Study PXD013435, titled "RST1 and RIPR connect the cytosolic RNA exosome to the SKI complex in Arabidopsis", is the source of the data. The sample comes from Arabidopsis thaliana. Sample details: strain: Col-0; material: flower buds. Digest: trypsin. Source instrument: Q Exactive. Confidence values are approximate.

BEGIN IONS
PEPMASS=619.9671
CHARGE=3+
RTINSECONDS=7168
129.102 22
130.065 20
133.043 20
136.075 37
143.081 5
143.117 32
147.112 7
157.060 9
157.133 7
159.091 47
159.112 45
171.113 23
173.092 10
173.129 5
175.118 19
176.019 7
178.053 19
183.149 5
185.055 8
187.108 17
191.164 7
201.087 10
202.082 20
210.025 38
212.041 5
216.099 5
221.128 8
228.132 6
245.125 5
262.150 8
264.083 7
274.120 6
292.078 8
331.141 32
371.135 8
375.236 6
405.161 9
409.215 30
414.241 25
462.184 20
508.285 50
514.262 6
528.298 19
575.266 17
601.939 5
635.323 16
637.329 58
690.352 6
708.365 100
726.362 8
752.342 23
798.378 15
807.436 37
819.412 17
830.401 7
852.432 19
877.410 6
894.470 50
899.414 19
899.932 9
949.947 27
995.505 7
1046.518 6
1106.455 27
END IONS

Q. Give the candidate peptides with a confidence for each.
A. AVC(cam)MISNSTSVAEVFSR
Chance of being right: 0.99

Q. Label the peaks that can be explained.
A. y6 (708.365), y5 (637.329), y4 (508.285), y8 (894.470), internal SV-CO (159.112), y7 (807.436), a2 (143.117), b3 (331.141), y3 (409.215), b2 (171.113), internal SN (202.082), b4 (462.184), imm(C(cam)) (133.043), y1 (175.118), b5 (575.266), internal SV (187.108), internal AE (201.087), internal AE-CO (173.092), internal C(cam)MI (405.161), y2 (262.150), internal C(cam)M (292.078), internal C(cam)M-CO (264.083), y9 (995.505), y6-H2O (690.352), y2-NH3 (245.125)